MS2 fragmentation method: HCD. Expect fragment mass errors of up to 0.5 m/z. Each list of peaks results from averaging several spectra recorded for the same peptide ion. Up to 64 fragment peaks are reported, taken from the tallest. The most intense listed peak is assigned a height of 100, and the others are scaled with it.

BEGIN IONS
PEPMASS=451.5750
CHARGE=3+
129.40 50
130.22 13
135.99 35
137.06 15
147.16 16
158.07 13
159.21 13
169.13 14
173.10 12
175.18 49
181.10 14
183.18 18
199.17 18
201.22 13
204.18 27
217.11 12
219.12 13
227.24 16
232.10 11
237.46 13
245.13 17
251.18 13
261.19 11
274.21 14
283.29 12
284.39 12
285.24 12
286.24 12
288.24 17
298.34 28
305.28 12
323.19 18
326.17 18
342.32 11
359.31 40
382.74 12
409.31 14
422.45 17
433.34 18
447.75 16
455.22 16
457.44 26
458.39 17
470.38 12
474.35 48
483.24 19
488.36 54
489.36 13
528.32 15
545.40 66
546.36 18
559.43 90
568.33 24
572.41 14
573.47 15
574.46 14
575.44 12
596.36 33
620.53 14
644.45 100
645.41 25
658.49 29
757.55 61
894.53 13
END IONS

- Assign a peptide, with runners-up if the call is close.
  IC(+57.02)ANHLVAPTTR 99%

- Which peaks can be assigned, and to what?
  175.18: y1
274.21: b2
359.31: y3-18
447.75: y8^2+
474.35: y4
528.32: y5-17
545.40: y5
546.36: y5 13C
568.33: a5
596.36: b5
620.53: y11^2+
644.45: y6
645.41: y6 13C
757.55: y7
894.53: y8

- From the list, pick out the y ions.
  y1, y4, y5, y6, y7, y8 and y11.